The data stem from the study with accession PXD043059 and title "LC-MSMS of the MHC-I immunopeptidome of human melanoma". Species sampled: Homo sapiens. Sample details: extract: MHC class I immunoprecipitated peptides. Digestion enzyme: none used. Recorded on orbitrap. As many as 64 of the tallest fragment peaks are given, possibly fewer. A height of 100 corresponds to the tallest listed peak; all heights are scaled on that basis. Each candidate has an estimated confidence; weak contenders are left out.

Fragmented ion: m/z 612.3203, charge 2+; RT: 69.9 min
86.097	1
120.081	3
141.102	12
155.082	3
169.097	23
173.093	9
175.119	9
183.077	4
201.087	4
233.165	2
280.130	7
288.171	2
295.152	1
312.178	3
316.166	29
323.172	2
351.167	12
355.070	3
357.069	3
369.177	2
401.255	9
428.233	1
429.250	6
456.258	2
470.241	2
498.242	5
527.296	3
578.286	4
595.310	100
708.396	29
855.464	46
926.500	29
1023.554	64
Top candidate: EAPAFLPWHR, 0.99
PTMs: none
Calculated monoisotopic mass: 1222.6247 Da
Matched intensity: 92%
Bonds covered: 7 of 9
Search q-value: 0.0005
Species: Homo sapiens
Observed mass: 1222.626 Da
Peaks accounted for:
ion	m/z
y4	595.31
y8	1023.55
y6	855.46
y7	926.50
PAF internal	316.17
y5	708.40
AP internal	169.10
AP-CO internal	141.10
b4-H2O	351.17
y1	175.12
a2	173.09
b3-H2O	280.13
PAFL internal	429.25
b2	201.09
y4-NH3	578.29
b2-H2O	183.08
imm F	120.08
y2	312.18
b4	369.18
y6²⁺	428.23
imm L/I	86.10
y2-NH3	295.15